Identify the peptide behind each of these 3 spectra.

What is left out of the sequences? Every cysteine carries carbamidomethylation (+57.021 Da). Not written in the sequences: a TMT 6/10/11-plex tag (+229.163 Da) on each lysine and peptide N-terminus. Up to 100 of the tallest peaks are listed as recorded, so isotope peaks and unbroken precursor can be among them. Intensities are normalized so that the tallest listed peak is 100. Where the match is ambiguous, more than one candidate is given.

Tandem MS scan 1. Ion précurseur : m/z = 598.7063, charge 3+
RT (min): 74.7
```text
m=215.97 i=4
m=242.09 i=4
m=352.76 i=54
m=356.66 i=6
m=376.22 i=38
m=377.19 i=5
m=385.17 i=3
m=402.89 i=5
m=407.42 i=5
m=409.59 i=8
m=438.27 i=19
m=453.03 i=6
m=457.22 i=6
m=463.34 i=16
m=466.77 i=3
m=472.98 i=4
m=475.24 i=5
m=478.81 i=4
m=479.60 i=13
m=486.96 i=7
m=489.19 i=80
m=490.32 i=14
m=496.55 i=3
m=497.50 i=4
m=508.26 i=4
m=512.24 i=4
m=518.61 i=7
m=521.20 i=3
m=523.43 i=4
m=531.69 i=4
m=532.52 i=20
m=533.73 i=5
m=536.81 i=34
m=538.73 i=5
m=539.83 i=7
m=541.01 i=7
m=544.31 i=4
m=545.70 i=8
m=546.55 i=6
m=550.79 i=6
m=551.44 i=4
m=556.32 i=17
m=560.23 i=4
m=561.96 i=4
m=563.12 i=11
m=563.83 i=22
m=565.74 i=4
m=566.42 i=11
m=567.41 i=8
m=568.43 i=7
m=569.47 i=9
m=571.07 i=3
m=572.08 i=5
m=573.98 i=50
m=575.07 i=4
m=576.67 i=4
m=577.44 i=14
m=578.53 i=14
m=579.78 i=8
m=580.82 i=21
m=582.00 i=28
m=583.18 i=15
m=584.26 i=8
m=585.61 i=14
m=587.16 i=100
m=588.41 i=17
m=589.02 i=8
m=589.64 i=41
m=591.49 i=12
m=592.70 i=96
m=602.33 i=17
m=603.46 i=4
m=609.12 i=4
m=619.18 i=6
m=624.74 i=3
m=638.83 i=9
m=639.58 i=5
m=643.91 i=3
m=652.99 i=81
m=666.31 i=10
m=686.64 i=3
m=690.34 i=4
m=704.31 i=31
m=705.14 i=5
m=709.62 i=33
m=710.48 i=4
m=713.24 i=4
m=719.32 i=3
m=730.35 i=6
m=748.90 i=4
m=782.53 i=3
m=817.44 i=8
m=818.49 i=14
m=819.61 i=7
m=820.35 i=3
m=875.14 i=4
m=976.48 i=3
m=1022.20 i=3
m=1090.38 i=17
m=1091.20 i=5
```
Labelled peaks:
376.22  y1
489.19  y2
602.33  y3
730.35  y4
817.44  y5
409.59  y5^2
704.31  y10^2
976.48  b6
652.99  b9^2
709.62  b10^2
589.02  y8-18^2
587.16  b8-18^2
532.52  b7^2 or y7-18^2
592.70  precursor-18^3
377.19  y1 13C
490.32  y2 13C
603.46  y3 13C
Putative peptide: RNVITYSQIIK isolated at M+1, fairly high, 95%
Elemental formula: C76[13C]8H143N19[15N]2O21
Explained intensity: 42%
From protein: Rab proteins geranylgeranyltransferase component A 1 (Chm, Q9QXG2)
Neutral mass: 1793.097 Da (M+1 peak)

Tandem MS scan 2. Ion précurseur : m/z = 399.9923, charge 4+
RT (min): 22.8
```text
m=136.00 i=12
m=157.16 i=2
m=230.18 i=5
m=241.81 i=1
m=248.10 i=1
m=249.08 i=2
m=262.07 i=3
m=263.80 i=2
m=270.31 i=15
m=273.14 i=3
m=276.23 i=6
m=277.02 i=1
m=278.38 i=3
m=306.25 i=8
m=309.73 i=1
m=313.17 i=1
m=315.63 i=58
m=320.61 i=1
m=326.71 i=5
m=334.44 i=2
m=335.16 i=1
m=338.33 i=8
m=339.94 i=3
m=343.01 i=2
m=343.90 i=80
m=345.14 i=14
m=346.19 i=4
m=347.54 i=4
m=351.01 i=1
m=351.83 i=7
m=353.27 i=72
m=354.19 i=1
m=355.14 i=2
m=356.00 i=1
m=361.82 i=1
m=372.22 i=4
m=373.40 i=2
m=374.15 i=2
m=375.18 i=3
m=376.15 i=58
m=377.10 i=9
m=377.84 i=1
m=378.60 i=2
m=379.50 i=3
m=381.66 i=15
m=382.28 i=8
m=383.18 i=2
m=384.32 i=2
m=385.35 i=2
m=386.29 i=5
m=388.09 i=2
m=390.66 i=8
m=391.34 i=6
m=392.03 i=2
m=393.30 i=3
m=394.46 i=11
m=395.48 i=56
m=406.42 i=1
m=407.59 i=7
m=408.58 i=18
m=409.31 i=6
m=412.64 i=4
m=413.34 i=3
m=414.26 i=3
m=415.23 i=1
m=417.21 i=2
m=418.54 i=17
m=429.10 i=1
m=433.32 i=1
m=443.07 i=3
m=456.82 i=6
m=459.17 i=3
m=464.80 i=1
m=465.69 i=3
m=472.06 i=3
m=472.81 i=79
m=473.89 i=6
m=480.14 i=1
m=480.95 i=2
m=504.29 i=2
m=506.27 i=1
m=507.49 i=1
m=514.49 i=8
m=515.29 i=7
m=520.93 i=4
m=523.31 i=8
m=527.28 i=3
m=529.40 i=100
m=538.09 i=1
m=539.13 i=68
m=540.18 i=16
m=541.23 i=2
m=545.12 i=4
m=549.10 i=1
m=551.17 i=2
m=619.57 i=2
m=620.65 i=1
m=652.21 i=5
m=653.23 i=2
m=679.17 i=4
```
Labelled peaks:
376.15  y1
539.13  y2
270.31  y2^2
390.66  y4^2
418.54  y8^3
408.58  b5^2
472.81  b6^2
315.63  b6^3
529.40  b7^2
353.27  b7^3
386.29  a2
523.31  y6^2 or a3
395.48  precursor-18^4
136.00  immonium Y
377.10  y1 13C
540.18  y2 13C
Putative peptide: LAHQHQLYK isolated at M+1, high, 99%
Elemental formula: C68[13C]8H120N18[15N]2O17
Explained intensity: 63%
From protein: E3 ubiquitin-protein ligase DZIP3 (Dzip3, Q7TPV2)
Neutral mass: 1595.940 Da (M+1 peak)

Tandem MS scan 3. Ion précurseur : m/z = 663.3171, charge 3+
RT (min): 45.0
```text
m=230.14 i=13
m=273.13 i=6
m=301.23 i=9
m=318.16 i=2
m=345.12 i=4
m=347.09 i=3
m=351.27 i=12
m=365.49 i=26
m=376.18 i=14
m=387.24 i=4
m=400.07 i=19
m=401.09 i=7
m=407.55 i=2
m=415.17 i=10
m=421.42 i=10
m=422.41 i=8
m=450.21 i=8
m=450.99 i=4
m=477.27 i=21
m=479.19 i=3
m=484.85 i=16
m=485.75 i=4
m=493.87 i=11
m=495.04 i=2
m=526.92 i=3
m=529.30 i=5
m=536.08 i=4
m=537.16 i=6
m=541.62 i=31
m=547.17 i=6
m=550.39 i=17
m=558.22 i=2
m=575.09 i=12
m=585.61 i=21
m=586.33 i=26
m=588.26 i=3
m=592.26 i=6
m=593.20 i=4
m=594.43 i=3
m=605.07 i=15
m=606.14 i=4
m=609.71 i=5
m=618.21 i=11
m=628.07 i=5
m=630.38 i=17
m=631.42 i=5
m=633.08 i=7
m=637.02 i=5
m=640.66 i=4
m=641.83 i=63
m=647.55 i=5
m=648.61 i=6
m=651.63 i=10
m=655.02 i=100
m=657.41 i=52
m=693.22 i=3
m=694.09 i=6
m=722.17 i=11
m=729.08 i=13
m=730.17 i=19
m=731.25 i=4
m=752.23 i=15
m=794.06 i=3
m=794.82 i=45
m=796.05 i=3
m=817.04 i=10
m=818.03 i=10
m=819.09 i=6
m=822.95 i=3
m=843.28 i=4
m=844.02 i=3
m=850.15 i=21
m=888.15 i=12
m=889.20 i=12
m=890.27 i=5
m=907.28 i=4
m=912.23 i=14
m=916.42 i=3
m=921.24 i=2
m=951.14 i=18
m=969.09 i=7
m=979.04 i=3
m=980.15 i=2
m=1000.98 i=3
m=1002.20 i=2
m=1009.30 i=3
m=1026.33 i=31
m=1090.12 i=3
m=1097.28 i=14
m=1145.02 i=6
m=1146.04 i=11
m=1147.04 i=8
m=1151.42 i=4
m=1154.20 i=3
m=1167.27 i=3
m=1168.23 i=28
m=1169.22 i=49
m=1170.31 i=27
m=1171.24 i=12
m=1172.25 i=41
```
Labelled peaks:
400.07  y4
529.30  y5
817.04  y7
888.15  y8
345.12  b1
592.26  b3
729.08  b4
493.87  b7^2
550.39  b8^2
585.61  b9^2
730.17  b11^2
794.82  b12^2
401.09  y4 13C
Putative peptide: DCSHIGSLACQEPAGR isolated at M+1, high, 98%
Elemental formula: C77[13C]4H132N25[15N]O28S2
Explained intensity: 16%
From protein: Microtubule cross-linking factor 2 (Mtcl2, E1U8D0)
Neutral mass: 1986.929 Da (M+1 peak)

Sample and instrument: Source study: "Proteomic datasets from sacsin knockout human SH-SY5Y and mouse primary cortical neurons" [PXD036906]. The origin of the sample is Mus musculus. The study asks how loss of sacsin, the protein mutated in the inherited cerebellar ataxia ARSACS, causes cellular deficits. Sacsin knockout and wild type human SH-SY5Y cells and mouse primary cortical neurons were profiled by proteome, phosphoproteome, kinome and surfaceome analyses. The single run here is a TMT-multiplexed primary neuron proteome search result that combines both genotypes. Cleaved with trypsin. Ion dissociation was performed by CID. Expect fragment mass errors of up to 0.5 m/z.